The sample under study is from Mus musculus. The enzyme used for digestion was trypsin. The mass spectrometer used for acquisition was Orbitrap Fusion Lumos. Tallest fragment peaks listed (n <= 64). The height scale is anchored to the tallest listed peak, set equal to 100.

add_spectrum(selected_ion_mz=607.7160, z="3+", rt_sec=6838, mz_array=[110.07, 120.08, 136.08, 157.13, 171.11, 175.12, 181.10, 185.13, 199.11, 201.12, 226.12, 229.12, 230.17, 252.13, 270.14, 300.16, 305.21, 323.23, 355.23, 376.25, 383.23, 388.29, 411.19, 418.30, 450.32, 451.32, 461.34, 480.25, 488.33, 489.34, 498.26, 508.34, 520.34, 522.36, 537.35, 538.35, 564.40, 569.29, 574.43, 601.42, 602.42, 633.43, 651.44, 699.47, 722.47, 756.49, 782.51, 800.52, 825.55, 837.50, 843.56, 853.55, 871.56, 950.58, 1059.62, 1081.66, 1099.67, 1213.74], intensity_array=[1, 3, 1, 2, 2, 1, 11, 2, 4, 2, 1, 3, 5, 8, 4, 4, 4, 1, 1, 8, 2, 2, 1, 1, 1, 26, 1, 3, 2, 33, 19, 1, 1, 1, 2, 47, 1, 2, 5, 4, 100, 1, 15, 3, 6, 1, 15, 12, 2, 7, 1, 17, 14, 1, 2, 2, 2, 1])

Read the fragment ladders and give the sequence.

For precursor m/z 607.7160 and charge 3+: neutral mass 1820.126 Da.

In the y series, reading runs from the C-terminus and begins at water plus a proton (19.018):
y1 451.32: +432.30 = K(+304.21)
y2 538.35: +87.03 = S
y3 651.44: +113.09 = L/I
y4 722.47: +71.03 = A
y5 837.50: +115.03 = D
y6 950.58: +113.08 = L/I
MH+ minus the last y ion: 870.55 = an unassigned stretch

b series | from N-terminus | start H+ (1.007):
b1 376.25: +375.24 = A with the terminal +304.21
b2 489.34: +113.09 = L/I
b3 602.42: +113.08 = L/I
b4 699.47: +97.05 = P
b5 800.52: +101.05 = T
b6 871.56: +71.04 = A
b8 1099.67: +228.11 = tentatively D + L/I, or E + V, or M + P, order unknown

We match the spectrum to (tmtpro)-ALIPTALDALSK(tmtpro), calculated mass 1820.127 Da. These steps cannot tell L from I.

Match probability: 0.99
Identified fragments:
| m/z | ion |
|---|---|
| 157.13 | int AL-CO |
| 171.11 | int PT-CO |
| 181.10 | int PT-H2O |
| 185.13 | int AL |
| 199.11 | int PT |
| 201.12 | int LS |
| 229.12 | int LD |
| 252.13 | int PTA-H2O |
| 270.14 | int PTA |
| 300.16 | int ALD |
| 305.21 | tag ion |
| 376.25 | b1 |
| 383.23 | int IPTA |
| 451.32 | y1 |
| 461.34 | a2 |
| 489.34 | b2 |
| 498.26 | int PTALD |
| 520.34 | y2-H2O |
| 538.35 | y2 |
| 569.29 | int PTALDA |
| 574.43 | a3 |
| 602.42 | b3 |
| 633.43 | y3-H2O |
| 651.44 | y3 |
| 699.47 | b4 |
| 722.47 | y4 |
| 782.51 | b5-H2O |
| 800.52 | b5 |
| 837.50 | y5 |
| 843.56 | a6 |
| 853.55 | b6-H2O |
| 871.56 | b6 |
| 950.58 | y6 |
| 1081.66 | b8-H2O |
| 1099.67 | b8 |